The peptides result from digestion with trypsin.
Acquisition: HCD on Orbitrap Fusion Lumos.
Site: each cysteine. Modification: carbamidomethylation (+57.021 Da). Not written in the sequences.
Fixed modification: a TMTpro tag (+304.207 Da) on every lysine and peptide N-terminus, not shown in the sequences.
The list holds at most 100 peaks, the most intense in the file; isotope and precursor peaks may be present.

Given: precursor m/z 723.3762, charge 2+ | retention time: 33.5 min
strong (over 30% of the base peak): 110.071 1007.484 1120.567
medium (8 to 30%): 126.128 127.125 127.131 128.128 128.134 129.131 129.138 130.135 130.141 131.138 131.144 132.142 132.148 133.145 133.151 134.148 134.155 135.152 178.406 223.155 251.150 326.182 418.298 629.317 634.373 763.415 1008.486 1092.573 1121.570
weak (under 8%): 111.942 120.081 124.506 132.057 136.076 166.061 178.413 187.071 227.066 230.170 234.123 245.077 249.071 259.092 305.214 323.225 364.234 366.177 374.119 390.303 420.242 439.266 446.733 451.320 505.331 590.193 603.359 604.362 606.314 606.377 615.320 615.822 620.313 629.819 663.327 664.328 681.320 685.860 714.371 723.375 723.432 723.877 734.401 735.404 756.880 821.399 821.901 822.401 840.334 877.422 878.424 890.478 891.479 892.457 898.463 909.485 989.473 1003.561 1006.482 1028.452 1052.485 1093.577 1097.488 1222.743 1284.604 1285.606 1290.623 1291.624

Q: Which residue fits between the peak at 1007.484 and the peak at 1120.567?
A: The gap amounts to 113.083; the matching residue is leucine or isoleucine (L/I) at residue mass 113.084.

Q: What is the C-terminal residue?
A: Glycine [G].

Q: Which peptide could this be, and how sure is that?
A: ISEEEDLHLG, firm, 99%

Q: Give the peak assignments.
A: 110.071 -> imm. H | 126.128 -> tag reporter | 127.125 -> tag reporter | 127.131 -> tag reporter | 128.128 -> tag reporter | 128.134 -> tag reporter | 129.131 -> tag reporter | 129.138 -> tag reporter | 130.135 -> tag reporter | 130.141 -> tag reporter | 131.138 -> tag reporter | 131.144 -> tag reporter | 132.142 -> tag reporter | 132.148 -> tag reporter | 133.145 -> tag reporter | 133.151 -> tag reporter | 134.148 -> tag reporter | 134.155 -> tag reporter | 135.152 -> tag reporter | 223.155 -> internal LH-CO | 227.066 -> internal ED-H2O | 245.077 -> internal ED | 251.150 -> internal LH | 259.092 -> internal EE | 305.214 -> tag ion | 326.182 -> y3 | 364.234 -> internal LHL | 366.177 -> internal DLH | 374.119 -> internal EED | 390.303 -> a1 | 418.298 -> b1 | 439.266 -> y4 | 505.331 -> b2 | 606.377 -> a3 | 620.313 -> b8-H2O++ | 629.317 -> b8++ | 629.819 -> b8++ iso1 | 634.373 -> b3 | 685.860 -> b9++ | 714.371 -> precursor-H2O++ | 723.375 -> precursor++ | 723.877 -> precursor++ iso1 | 763.415 -> b4 | 892.457 -> b5 | 989.473 -> b6-H2O | 1007.484 -> b6 | 1008.486 -> b6 iso1 | 1028.452 -> y9 | 1092.573 -> a7 | 1093.577 -> a7 iso1 | 1120.567 -> b7 | 1121.570 -> b7 iso1

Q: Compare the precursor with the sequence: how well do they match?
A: The calculated m/z equals 723.3758; accordingly, the error equals +0.6 ppm.

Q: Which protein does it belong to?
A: Splicing factor C9orf78 (C9orf78, Q9NZ63), residues 90 to 99.